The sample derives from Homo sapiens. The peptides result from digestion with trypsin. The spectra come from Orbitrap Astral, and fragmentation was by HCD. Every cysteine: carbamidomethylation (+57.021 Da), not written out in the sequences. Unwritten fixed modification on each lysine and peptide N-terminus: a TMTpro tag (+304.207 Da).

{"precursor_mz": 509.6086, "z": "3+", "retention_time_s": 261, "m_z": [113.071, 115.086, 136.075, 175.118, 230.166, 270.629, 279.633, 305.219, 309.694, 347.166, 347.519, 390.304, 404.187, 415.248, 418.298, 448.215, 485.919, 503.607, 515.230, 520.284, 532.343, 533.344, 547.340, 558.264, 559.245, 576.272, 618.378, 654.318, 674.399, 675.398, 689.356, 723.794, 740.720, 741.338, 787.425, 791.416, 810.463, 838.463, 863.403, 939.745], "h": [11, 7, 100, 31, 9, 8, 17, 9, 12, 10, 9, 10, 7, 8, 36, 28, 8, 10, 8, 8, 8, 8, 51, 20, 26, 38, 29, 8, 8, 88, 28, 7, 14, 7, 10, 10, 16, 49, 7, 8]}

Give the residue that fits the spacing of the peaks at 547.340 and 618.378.
With a residue mass of 71.037, alanine (A) matches the gap of 71.038.

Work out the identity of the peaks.
175.12 → y1 +R
347.17 → y3 +GD
448.22 → y4 +T
576.27 → y5 +Q
689.36 → y6 +I
418.30 → b1 +I
547.34 → b2 +E
618.38 → b3 +A
675.40 → b4 +G
838.46 → b5 +Y
558.26 → y5-H2O
559.25 → y5-NH3
279.63 → y5-H2O++
390.30 → a1
810.46 → a5
503.61 → prec-H2O+++
136.08 → immonium Y

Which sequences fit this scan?
1. IEAGYIQTGDR, 0.99

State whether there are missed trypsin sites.
No site was missed.